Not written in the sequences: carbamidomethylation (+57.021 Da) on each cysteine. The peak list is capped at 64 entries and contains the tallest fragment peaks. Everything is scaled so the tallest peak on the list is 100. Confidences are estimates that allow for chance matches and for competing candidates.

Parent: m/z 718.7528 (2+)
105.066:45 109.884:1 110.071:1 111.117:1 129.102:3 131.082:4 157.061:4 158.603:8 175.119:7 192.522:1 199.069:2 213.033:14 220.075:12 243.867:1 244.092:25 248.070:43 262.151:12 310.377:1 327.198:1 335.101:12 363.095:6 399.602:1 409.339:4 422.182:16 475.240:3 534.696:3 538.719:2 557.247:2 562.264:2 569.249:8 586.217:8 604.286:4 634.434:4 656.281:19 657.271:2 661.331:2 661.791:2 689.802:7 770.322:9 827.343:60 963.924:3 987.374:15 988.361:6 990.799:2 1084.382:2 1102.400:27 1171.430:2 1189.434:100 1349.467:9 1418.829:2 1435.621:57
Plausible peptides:
1) SCSN[Deamidated]CGNSFCSR | 0.99
Modified residues: deamidation on N4 | Theoretical neutral mass: 1435.4915 Da | Error: -0.3 ppm | Intensity explained: 63% | Bond coverage: 11 of 11 | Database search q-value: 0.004 | Protein match: Protrudin (ZFYVE27, Q5T4F4) | Residues the ladder does not order: none
Matched peaks:
- y1, 175.119
- a2, 220.075
- b2, 248.070
- y2, 262.151
- b3, 335.101
- int(CSN[Deamidated]), 363.095
- y3, 422.182
- y4, 569.249
- y10-H2O(2+), 586.217
- y5, 656.281
- y6, 770.322
- y7, 827.343
- y8, 987.374
- y9-H2O, 1084.382
- y9, 1102.400
- y10-H2O, 1171.430
- y10, 1189.434
- y11, 1349.467

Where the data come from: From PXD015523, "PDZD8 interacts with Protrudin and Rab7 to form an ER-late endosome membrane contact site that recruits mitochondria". Species: Homo sapiens. Conditions of this sample: strain: HCT116; material: cells; treatment: DSP crosslinking; extract: immunoprecipitation, on-bead tryptic digest. Peptides were generated by digestion with trypsin. The peptides were measured on Q Exactive Plus. Note that fragments of known charge are reported as if singly charged.